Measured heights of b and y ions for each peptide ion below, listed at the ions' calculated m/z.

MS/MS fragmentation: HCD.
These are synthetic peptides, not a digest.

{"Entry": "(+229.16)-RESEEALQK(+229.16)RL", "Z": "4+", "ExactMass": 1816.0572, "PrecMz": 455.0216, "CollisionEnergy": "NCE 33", "peaks": [[716.404, 10, "y10(2+)"], [651.883, 30, "y9(2+)"], [608.367, 33, "y8(2+)"], [586.809, 10, "b8(2+)"], [543.845, 84, "y7(2+)"], [522.780, 41, "b7(2+)"], [510.628, 72, "b9(3+)"], [479.324, 98, "y6(2+)"], [466.238, 100, "b6(2+)"], [443.805, 31, "y5(2+)"], [430.719, 48, "b5(2+)"], [387.263, 25, "y4(2+)"], [366.198, 27, "b4(2+)"], [301.677, 9, "b3(2+)"], [258.161, 20, "b2(2+)"], [193.639, 12, "b1(2+)"], [132.102, 7, "y1"]]}

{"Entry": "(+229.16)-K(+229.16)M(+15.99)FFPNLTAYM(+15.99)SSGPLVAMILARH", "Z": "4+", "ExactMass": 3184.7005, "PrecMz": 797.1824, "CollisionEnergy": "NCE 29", "peaks": [[1352.780, 21, "b7"], [1351.751, 21, "y13"], [1264.719, 21, "y12"], [1177.687, 21, "y11"], [1120.666, 21, "y10"], [1033.528, 43, "b14(2+)"], [961.501, 14, "b12(2+)"], [917.985, 36, "b11(2+)"], [910.529, 36, "y8"], [881.532, 43, "b3"], [844.468, 50, "b10(2+)"], [811.461, 93, "y7"], [762.936, 100, "b9(2+)"], [740.424, 43, "y6"], [727.418, 36, "b8(2+)"], [676.894, 36, "b7(2+)"], [632.863, 36, "y12(2+)"], [609.383, 36, "y5"], [589.347, 21, "y11(2+)"], [560.837, 36, "y10(2+)"], [496.299, 21, "y4"], [383.215, 21, "y3"], [156.077, 71, "y1"]]}

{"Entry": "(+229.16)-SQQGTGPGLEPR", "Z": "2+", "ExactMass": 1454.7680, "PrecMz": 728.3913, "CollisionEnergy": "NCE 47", "peaks": [[1011.522, 1, "y10"], [942.484, 6, "b8"], [883.463, 2, "y9"], [788.410, 10, "b6"], [731.389, 6, "b5"], [725.394, 3, "y7"], [668.373, 3, "y6"], [630.341, 8, "b4"], [573.319, 9, "b3"], [514.298, 1, "y4"], [445.261, 16, "b2"], [401.214, 1, "y3"], [317.202, 22, "b1"], [272.172, 100, "y2"], [175.119, 43, "y1"]]}

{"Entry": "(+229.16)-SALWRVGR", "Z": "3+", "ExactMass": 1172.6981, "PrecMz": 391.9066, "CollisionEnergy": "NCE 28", "peaks": [[501.323, 100, "b3"], [422.256, 33, "b5(2+)"], [388.239, 100, "b2"], [331.209, 67, "y3"]]}

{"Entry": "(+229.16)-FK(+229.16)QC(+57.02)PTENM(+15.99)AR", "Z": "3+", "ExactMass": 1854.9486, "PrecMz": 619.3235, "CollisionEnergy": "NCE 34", "peaks": [[1022.586, 2, "b4"], [994.408, 4, "y8"], [841.426, 11, "b10(2+)"], [834.377, 24, "y7"], [805.907, 12, "b9(2+)"], [740.366, 10, "y10(2+)"], [737.325, 4, "y6"], [732.389, 43, "b8(2+)"], [675.368, 48, "b7(2+)"], [636.277, 4, "y5"], [610.847, 24, "b6(2+)"], [560.323, 4, "b5(2+)"], [511.797, 100, "b4(2+)"], [507.234, 12, "y4"], [431.781, 32, "b3(2+)"], [417.692, 5, "y7(2+)"], [377.239, 12, "b1"], [367.752, 24, "b2(2+)"], [246.156, 13, "y2"], [175.119, 41, "y1"]]}

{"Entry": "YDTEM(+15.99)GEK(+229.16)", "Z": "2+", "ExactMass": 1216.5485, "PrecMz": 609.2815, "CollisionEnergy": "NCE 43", "peaks": [[709.375, 16, "y4"], [562.340, 100, "y3"], [505.318, 22, "y2"], [380.145, 8, "b3"], [376.276, 61, "y1"], [355.191, 4, "y4(2+)"], [279.098, 46, "b2"]]}

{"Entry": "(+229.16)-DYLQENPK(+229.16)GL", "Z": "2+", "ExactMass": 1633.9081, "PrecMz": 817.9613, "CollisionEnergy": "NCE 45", "peaks": [[992.489, 4, "b6"], [878.446, 6, "b5"], [757.477, 2, "y5"], [749.403, 12, "b4"], [643.434, 17, "y4"], [621.345, 17, "b3"], [546.381, 4, "y3"], [508.260, 36, "b2"], [345.197, 100, "b1"]]}

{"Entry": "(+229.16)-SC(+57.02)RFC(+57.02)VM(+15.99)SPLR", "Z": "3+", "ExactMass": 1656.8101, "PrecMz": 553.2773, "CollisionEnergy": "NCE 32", "peaks": [[1025.491, 5, "y8"], [878.422, 8, "y7"], [780.402, 2, "b4"], [742.357, 48, "b10(2+)"], [685.814, 5, "b9(2+)"], [671.315, 3, "y10(2+)"], [637.288, 48, "b8(2+)"], [619.323, 21, "y5"], [593.772, 14, "b7(2+)"], [591.300, 11, "y9(2+)"], [520.254, 12, "b6(2+)"], [477.233, 7, "b2"], [472.288, 24, "y4"], [470.720, 10, "b5(2+)"], [390.705, 8, "b4(2+)"], [385.256, 20, "y3"], [359.699, 3, "y6(2+)"], [317.202, 2, "b1"], [317.171, 21, "b3(2+)"], [310.165, 1, "y5(2+)"], [288.203, 2, "y2"], [236.648, 1, "y4(2+)"], [193.132, 1, "y3(2+)"], [175.119, 100, "y1"]]}

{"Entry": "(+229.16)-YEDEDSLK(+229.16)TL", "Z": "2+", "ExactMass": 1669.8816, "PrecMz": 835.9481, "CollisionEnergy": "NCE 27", "peaks": [[1278.663, 11, "y9"], [1149.620, 11, "y8"], [1081.489, 5, "b7"], [1034.593, 40, "y7"], [968.405, 5, "b6"], [905.551, 11, "y6"], [881.373, 71, "b5"], [790.524, 74, "y5"], [770.401, 68, "b9(2+)"], [766.346, 11, "b4"], [719.877, 100, "b8(2+)"], [703.492, 5, "y4"], [637.303, 71, "b3"], [590.407, 18, "y3"], [522.276, 27, "b2"], [393.234, 26, "b1"]]}